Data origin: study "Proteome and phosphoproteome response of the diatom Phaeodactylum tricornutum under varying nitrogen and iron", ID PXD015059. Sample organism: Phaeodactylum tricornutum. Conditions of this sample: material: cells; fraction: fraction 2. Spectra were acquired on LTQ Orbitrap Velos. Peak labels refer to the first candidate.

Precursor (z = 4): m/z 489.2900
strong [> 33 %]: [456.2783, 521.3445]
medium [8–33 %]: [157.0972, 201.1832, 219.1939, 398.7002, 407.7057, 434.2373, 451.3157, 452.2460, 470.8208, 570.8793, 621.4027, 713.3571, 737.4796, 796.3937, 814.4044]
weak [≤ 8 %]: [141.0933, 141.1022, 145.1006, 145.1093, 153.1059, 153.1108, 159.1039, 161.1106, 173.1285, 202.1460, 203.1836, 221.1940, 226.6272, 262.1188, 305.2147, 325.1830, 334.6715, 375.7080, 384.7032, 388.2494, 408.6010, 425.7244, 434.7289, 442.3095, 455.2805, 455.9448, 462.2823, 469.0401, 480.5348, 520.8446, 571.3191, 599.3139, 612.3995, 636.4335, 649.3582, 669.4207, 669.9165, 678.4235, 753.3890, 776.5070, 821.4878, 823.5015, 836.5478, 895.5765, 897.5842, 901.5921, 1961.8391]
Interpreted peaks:
| m/z | ion |
|---|---|
| 262.1188 | int(FN) |
| 305.2147 | intact tag |
| 442.3095 | y(2)^2+ |
| 451.3157 | y(1) |
| 452.2460 | b(1) |
| 470.8208 | y(3)^2+ |
| 521.3445 | y(4)^2+ |
| 570.8793 | y(5)^2+ |
| 571.3191 | a(2) |
| 599.3139 | b(2) |
| 612.3995 | y(6)-18^2+ |
| 621.4027 | y(6)^2+ |
| 649.3582 | b(3)-64 |
| 669.4207 | y(7)-18^2+ |
| 669.9165 | y(7)-17^2+ |
| 678.4235 | y(7)^2+ |
| 713.3571 | b(3) |
| 796.3937 | b(4)-18 |
| 814.4044 | b(4) |
Leading candidate: (itraq8)-M(ox)FNTVTGK(itraq8)K(itraq8) (near certain, 99%)
Elemental formula: C66[13C]21H148N21[15N]3O23S
Mass error: -9.0 ppm
Intensity explained: 53%
Stretches of unproven order: none